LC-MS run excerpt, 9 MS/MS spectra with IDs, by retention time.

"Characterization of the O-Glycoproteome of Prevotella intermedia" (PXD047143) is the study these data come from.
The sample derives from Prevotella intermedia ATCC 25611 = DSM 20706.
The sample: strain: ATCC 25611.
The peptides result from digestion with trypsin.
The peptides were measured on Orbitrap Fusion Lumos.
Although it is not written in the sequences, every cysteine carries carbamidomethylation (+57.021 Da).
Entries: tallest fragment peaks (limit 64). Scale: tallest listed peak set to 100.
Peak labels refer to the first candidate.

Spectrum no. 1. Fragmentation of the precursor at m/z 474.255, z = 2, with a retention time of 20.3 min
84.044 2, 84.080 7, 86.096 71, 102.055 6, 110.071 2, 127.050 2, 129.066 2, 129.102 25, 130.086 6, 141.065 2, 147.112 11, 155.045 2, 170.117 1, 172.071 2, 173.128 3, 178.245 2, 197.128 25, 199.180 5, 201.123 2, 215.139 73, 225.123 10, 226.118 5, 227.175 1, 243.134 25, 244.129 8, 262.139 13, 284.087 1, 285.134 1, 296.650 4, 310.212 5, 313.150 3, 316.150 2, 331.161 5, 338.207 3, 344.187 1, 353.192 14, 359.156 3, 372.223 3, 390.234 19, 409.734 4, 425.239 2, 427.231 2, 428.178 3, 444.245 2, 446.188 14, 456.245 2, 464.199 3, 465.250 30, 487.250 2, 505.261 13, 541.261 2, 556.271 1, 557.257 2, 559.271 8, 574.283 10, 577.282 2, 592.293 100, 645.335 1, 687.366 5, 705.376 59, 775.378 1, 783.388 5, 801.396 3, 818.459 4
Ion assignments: {"84.044": "imm(E-H2O)", "84.080": "imm(K-NH3)", "86.096": "imm(L/I)", "102.055": "a1", "129.102": "y1-H2O", "130.086": "y1-NH3", "147.112": "y1", "173.128": "int(IS-CO)", "199.180": "int(LI-CO)", "201.123": "int(IS)", "215.139": "a2", "225.123": "b2-H2O", "227.175": "int(LI)", "243.134": "b2", "244.129": "y2-H2O", "262.139": "y2", "296.650": "y5++", "313.150": "int(SDK-H2O)", "316.150": "int(ISD)", "331.161": "int(SDK)", "338.207": "b3-H2O", "344.187": "y6-H2O++", "353.192": "y6++", "359.156": "int(DKD)", "372.223": "y3-H2O", "390.234": "y3", "409.734": "y7++", "425.239": "b4-H2O", "444.245": "int(ISDK)", "446.188": "int(SDKD)", "465.250": "prec-H2O++", "487.250": "y4-H2O", "505.261": "y4", "574.283": "y5-H2O", "592.293": "y5", "687.366": "y6-H2O", "705.376": "y6", "783.388": "b7-H2O", "801.396": "b7", "818.459": "y7"}
Peptide candidates:
1) ELISDKDK - near certain
Modifications: none
Monoisotopic mass: 946.4971 Da
Cleavages seen: 7 of 7

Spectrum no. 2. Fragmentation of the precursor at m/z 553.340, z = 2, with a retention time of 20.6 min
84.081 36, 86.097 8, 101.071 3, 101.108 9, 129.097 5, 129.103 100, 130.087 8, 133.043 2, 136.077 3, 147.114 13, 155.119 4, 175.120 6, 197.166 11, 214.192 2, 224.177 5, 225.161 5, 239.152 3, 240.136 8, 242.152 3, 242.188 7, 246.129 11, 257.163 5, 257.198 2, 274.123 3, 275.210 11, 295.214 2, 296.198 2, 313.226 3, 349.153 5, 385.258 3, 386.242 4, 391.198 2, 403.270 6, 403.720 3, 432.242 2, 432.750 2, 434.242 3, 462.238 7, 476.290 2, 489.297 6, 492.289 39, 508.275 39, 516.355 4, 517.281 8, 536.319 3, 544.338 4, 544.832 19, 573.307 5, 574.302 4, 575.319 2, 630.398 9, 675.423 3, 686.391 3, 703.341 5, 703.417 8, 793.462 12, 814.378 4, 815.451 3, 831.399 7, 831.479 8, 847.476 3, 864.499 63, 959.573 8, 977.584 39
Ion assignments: {"84.081": "imm(K-NH3)", "86.097": "imm(L/I)", "101.071": "imm(Q)", "101.108": "a1", "129.103": "y1-H2O", "130.087": "y1-NH3", "136.077": "imm(Y)", "147.114": "y1", "214.192": "a2", "224.177": "b2-H2O", "225.161": "b2-NH3", "242.152": "int(IQ)", "242.188": "b2", "257.163": "int(QK)", "257.198": "y2-H2O", "275.210": "y2", "295.214": "b3-H2O", "296.198": "b3-NH3", "313.226": "b3", "349.153": "int(AYN)", "385.258": "y3-H2O", "386.242": "y3-NH3", "391.198": "int(YNI)", "403.270": "y3", "432.750": "y7++", "462.238": "int(LAYN)", "476.290": "b4", "489.297": "y8++", "516.355": "y4", "544.338": "prec-H2O++", "544.832": "prec-NH3++", "573.307": "b5-NH3", "630.398": "y5", "675.423": "a6", "686.391": "b6-NH3", "703.417": "b6", "793.462": "y6", "831.479": "b7", "847.476": "y7-NH3", "864.499": "y7", "959.573": "b8", "977.584": "y8"}
Peptide candidates:
1) KLAYNIQKK - near certain
Modifications: none
Monoisotopic mass: 1104.6655 Da
Cleavages seen: 8 of 8
Taxon: Prevotella intermedia

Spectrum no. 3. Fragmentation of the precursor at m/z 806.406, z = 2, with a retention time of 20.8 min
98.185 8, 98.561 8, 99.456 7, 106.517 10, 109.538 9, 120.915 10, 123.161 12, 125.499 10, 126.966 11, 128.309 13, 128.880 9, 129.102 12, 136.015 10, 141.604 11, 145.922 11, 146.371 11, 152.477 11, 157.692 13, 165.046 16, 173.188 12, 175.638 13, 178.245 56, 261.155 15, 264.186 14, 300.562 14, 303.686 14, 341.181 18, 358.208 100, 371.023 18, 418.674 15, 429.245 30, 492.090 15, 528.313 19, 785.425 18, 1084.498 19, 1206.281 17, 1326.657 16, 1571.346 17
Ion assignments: {"129.102": "y1-H2O", "261.155": "y2", "341.181": "y3-NH3", "358.208": "y3", "429.245": "y4", "528.313": "y5", "1084.498": "b11"}
Peptide candidates:
1) DAVNGNKQAADVAPNK - very likely
Modifications: none
Monoisotopic mass: 1610.8012 Da
Cleavages seen: 4 of 15

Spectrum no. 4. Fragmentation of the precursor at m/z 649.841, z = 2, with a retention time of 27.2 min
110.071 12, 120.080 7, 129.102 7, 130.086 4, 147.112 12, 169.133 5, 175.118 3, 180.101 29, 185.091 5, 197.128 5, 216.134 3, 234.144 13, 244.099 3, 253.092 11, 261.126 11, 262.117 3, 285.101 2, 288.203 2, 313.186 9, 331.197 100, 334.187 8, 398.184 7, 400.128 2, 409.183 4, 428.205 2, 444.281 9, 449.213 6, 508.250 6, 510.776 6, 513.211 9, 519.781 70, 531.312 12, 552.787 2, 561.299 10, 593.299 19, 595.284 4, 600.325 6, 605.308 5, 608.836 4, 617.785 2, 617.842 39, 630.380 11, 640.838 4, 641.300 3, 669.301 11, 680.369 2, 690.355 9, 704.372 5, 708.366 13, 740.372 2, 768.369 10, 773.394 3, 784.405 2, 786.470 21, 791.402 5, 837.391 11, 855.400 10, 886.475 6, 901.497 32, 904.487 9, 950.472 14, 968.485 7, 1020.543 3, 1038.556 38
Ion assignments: {"110.071": "imm(H)", "129.102": "y1-H2O", "130.086": "y1-NH3", "147.112": "y1", "185.091": "int(PS)", "197.128": "b2-CH4SO", "216.134": "y2-H2O", "234.144": "y2", "253.092": "int(HD)", "261.126": "b2", "285.101": "int(M(+15.99)H)", "313.186": "y3-H2O", "331.197": "y3", "334.187": "b3-CH4SO", "398.184": "b3", "400.128": "int(M(+15.99)HD)", "409.183": "int(HDGV)", "428.205": "b8++", "444.281": "y4", "449.213": "b4-CH4SO", "510.776": "y10-H2O++", "513.211": "b4", "519.781": "y10++", "531.312": "y5", "561.299": "y11-CH4SO++", "593.299": "y11++", "617.842": "prec-CH4SO++", "630.380": "y6", "640.838": "prec-H2O++", "669.301": "b6", "704.372": "b7-CH4SO", "740.372": "a7", "768.369": "b7", "786.470": "y8", "791.402": "b8-CH4SO", "837.391": "b8-H2O", "855.400": "b8", "901.497": "y9", "904.487": "b9-CH4SO", "950.472": "b9-H2O", "968.485": "b9", "1020.543": "y10-H2O", "1038.556": "y10"}
Peptide candidates:
1) LM(+15.99)HDGVVSLPSK - near certain
Modifications: oxidation on M2
Monoisotopic mass: 1297.6700 Da
Cleavages seen: 10 of 11

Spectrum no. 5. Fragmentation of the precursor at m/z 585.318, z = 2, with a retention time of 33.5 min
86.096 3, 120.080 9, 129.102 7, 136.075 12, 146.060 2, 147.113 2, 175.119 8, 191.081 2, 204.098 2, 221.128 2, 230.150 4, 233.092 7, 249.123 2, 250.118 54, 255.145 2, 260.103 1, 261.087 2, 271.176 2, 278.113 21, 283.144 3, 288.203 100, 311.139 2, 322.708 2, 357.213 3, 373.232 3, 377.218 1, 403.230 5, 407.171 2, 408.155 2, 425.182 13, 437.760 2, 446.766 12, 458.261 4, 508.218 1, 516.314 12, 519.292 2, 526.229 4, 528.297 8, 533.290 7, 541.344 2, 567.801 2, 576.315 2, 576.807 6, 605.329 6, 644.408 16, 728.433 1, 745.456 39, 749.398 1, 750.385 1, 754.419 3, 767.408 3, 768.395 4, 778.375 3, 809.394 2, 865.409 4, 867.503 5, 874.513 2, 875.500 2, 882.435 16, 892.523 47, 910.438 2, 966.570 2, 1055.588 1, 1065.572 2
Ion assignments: {"86.096": "imm(L/I)", "120.080": "imm(F)", "136.075": "imm(Y)", "175.119": "y1", "221.128": "int(FT-CO)", "230.150": "int(TK)", "249.123": "int(FT)", "250.118": "a2", "260.103": "b2-H2O", "261.087": "b2-NH3", "271.176": "y2-NH3", "278.113": "b2", "283.144": "int(YF-CO)", "288.203": "y2", "311.139": "int(YF)", "322.708": "y5++", "357.213": "int(KID)", "373.232": "y6++", "377.218": "int(FTK)", "403.230": "y3", "407.171": "b3-H2O", "408.155": "b3-NH3", "425.182": "b3", "437.760": "y7-H2O++", "446.766": "y7++", "458.261": "int(TKID)", "508.218": "b4-H2O", "516.314": "y4", "519.292": "y8-H2O++", "526.229": "b4", "528.297": "y8++", "576.315": "prec-H2O++", "576.807": "prec-NH3++", "644.408": "y5", "728.433": "y6-NH3", "745.456": "y6", "749.398": "b6-H2O", "750.385": "b6-NH3", "767.408": "b6", "865.409": "b7-NH3", "874.513": "y7-H2O", "875.500": "y7-NH3", "882.435": "b7", "892.523": "y7", "1055.588": "y8"}
Peptide candidates:
1) NYFTKIDIR - near certain
Modifications: none
Monoisotopic mass: 1168.6241 Da
Cleavages seen: 8 of 8

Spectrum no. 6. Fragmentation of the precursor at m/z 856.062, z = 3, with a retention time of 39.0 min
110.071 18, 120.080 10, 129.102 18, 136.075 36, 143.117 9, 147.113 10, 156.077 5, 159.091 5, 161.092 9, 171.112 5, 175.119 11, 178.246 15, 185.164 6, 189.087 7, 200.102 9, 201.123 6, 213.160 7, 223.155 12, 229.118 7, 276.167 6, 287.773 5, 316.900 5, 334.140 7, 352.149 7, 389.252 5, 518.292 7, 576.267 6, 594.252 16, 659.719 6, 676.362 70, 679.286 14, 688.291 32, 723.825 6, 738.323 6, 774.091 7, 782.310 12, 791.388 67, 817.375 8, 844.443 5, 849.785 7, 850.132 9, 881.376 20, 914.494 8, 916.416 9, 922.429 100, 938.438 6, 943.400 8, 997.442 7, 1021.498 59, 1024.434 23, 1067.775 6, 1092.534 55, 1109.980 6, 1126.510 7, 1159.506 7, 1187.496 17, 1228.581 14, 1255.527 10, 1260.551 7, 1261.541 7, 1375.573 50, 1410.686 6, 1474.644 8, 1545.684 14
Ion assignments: {"110.071": "imm(H)", "136.075": "imm(Y)", "175.119": "y1", "201.123": "int(EV-CO)", "229.118": "int(EV)", "276.167": "y2", "389.252": "y3", "518.292": "y4", "676.362": "y6", "791.388": "y7", "922.429": "y8", "1021.498": "y9", "1545.684": "b15"}
Peptide candidates:
1) ASYEVNH(+15.99)AGTDADVVVMDGTELTR - very likely
Modifications: oxidation on H7
Monoisotopic mass: 2565.1653 Da
Cleavages seen: 8 of 23
Taxon: Prevotella intermedia

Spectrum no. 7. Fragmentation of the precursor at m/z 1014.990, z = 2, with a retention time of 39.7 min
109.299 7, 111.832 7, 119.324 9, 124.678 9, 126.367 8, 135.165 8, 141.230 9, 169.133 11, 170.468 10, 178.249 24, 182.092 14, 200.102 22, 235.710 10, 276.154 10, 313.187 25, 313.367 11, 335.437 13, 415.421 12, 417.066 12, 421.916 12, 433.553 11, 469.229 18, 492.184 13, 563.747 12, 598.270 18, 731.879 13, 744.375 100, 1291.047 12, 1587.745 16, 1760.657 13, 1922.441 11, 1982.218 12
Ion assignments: {"182.092": "b2-H2O", "200.102": "b2", "276.154": "y2", "313.187": "b3", "469.229": "int(PLEE)", "598.270": "int(PLEEE)", "744.375": "y6", "1587.745": "y14"}
Peptide candidates:
1) QALEPVDNGM(+15.99)TIPLEEEK - very likely
Modifications: oxidation on M10
Monoisotopic mass: 2027.9721 Da
Cleavages seen: 5 of 17

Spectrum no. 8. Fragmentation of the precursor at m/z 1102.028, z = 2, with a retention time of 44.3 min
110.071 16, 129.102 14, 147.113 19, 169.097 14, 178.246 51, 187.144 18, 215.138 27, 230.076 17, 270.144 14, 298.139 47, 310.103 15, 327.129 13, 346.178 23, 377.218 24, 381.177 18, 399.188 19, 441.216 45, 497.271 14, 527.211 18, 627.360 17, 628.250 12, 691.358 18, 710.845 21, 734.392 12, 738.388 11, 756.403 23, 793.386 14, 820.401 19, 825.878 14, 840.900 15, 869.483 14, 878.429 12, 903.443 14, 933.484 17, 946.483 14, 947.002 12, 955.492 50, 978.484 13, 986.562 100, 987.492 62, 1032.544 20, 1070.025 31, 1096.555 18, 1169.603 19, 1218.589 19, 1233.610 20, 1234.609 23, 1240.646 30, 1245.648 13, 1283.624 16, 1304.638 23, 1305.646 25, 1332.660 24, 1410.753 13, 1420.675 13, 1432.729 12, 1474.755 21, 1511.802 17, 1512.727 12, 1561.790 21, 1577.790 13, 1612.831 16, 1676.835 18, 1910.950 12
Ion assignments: {"110.071": "imm(H)", "129.102": "y1-H2O", "147.113": "y1", "230.076": "b2", "298.139": "int(PAE)", "310.103": "b3-NH3", "327.129": "b3", "377.218": "y3-CH4SO", "399.188": "int(PAET)", "441.216": "y3", "527.211": "b5", "627.360": "y5-CH4SO", "628.250": "b6", "691.358": "y5", "756.403": "y6-CH4SO", "820.401": "y6", "869.483": "y7-CH4SO", "903.443": "y15++", "933.484": "y7", "955.492": "y17-CH4SO++", "978.484": "y17-H2O++", "987.492": "y17++", "1032.544": "y8-CH4SO", "1070.025": "prec-CH4SO++", "1096.555": "y8", "1169.603": "y9-CH4SO", "1233.610": "y9", "1234.609": "y9 isotope", "1240.646": "y10-CH4SO", "1304.638": "y10", "1305.646": "y10 isotope", "1410.753": "y12-CH4SO", "1474.755": "y12", "1511.802": "y13-CH4SO", "1676.835": "y14"}
Peptide candidates:
1) NDPAETTGLAHYLEHIM(+15.99)FK - near certain
Modifications: oxidation on M17
Monoisotopic mass: 2202.0416 Da
Cleavages seen: 14 of 18

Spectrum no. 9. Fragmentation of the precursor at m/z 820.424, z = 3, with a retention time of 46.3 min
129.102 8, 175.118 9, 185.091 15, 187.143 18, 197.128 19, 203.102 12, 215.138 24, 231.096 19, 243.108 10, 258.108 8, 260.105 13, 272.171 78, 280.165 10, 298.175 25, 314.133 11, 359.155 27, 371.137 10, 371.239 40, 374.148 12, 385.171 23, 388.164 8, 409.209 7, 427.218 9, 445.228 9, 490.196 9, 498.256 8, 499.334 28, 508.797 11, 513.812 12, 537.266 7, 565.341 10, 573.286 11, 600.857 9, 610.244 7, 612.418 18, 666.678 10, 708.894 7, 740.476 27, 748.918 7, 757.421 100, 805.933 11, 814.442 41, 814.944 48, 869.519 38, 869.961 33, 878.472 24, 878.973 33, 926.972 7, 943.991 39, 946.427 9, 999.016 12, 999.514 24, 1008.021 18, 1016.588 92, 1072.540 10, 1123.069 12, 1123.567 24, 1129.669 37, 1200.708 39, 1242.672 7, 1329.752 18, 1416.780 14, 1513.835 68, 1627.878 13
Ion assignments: {"175.118": "y1", "185.091": "int(PS)", "187.143": "a2", "197.128": "b2-H2O", "203.102": "int(TT)", "215.138": "b2", "231.096": "int(TE)", "243.108": "int(QN)", "258.108": "int(EQ)", "260.105": "int(QM)", "272.171": "y2", "298.175": "b3-H2O", "314.133": "int(PSE)", "359.155": "int(TEQ)", "371.239": "y3", "374.148": "int(MQN)", "385.171": "int(PSEA)", "388.164": "int(QMQ)", "427.218": "b4-H2O", "445.228": "b4", "490.196": "int(TEQM)", "498.256": "int(PSEAI)", "499.334": "y4", "508.797": "y8++", "565.341": "y9++", "573.286": "b5", "600.857": "y10++", "612.418": "y5", "708.894": "y12++", "740.476": "y6", "757.421": "y13++", "805.933": "y14-NH3++", "814.442": "y14++", "814.944": "y14++ isotope", "869.519": "y7", "869.961": "y15-NH3++", "878.472": "y15++", "878.973": "y15++ isotope", "943.991": "y16++", "946.427": "b8", "999.016": "y17-H2O++", "999.514": "y17-NH3++", "1008.021": "y17++", "1016.588": "y8", "1072.540": "y18++", "1123.069": "y19++", "1123.567": "y19++ isotope", "1129.669": "y9", "1200.708": "y10", "1329.752": "y11", "1416.780": "y12", "1513.835": "y13", "1627.878": "y14"}
Peptide candidates:
1) LTTEQMQNPSEAIFEQIKVPR - near certain
Modifications: none
Monoisotopic mass: 2458.2526 Da
Cleavages seen: 19 of 20